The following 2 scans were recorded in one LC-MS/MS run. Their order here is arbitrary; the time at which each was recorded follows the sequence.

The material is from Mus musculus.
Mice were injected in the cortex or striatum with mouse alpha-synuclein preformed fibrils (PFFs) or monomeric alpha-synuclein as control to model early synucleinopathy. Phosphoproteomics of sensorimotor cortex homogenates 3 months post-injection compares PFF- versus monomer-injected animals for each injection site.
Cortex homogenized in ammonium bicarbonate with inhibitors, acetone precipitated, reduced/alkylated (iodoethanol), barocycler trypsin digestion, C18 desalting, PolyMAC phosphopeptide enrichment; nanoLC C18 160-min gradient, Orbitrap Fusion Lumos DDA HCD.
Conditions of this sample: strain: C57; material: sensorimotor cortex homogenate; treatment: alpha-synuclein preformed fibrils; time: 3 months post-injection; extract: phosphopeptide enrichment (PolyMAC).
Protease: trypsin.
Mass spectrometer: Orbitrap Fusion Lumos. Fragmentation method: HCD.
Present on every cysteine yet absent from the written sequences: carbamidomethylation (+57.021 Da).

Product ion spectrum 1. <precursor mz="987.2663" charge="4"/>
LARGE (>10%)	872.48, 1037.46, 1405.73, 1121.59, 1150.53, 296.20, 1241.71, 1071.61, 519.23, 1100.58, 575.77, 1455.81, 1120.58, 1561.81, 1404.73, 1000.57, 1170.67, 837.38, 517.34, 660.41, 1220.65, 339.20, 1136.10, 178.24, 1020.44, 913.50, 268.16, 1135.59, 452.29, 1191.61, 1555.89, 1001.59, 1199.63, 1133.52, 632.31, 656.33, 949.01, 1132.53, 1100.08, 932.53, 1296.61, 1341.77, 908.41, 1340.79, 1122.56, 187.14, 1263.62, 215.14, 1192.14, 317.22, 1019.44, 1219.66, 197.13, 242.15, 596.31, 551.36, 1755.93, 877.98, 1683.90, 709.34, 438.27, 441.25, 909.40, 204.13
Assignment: QVHDEEVAELLATLQASSQAAAEVDVAVAKPDLTSALR
Confidence: 99%
Matched peaks: 660.41 -> y_6, 872.48 -> y_8, 1000.57 -> y_9, 1071.61 -> y_10, 1170.67 -> y_11, 1241.71 -> y_12, 1340.79 -> y_13, 1455.81 -> y_14, 1683.90 -> y_16, 877.98 -> y_17 2+, 913.50 -> y_18 2+, 949.01 -> y_19 2+, 1100.08 -> y_22 2+, 1135.59 -> y_23 2+, 1199.63 -> y_24 2+, 837.38 -> b_7, 908.41 -> b_8, 1037.46 -> b_9, 519.23 -> b_9 2+, 1150.53 -> b_10, 575.77 -> b_10 2+, 1263.62 -> b_11, 632.31 -> b_11 2+, 1019.44 -> b_9-H2O, 1020.44 -> b_9-NH3, 1132.53 -> b_10-H2O, 1133.52 -> b_10-NH3, 709.34 -> b_13-H2O 2+, 242.15 -> internal-LQ, 1100.58 -> y_22 2+ 13C
Looks chimeric with: ITVVGVGQVGMACAISILGK, charge 2, m/z 987.05; its peaks: 204.13 -> y_2, 215.14 -> b_2, 317.22 -> y_3, 517.34 -> y_5, 1120.58 -> y_11, 1404.73 -> y_14
Recorded at 100.3 min

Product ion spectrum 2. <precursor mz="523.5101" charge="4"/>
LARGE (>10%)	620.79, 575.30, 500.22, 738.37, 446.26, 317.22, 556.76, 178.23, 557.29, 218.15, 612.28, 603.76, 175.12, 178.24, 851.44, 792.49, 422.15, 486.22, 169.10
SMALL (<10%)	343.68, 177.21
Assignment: NAEFDRHEIQIYEEVAK
Confidence: 99%
Matched peaks: 218.15 -> y_2, 317.22 -> y_3, 446.26 -> y_4, 575.30 -> y_5, 738.37 -> y_6, 851.44 -> y_7, 500.22 -> b_8 2+, 556.76 -> b_9 2+, 620.79 -> b_10 2+, 557.29 -> y_5-H2O, 612.28 -> b_10-NH3 2+, 422.15 -> internal-YEE
Recorded at 57.6 min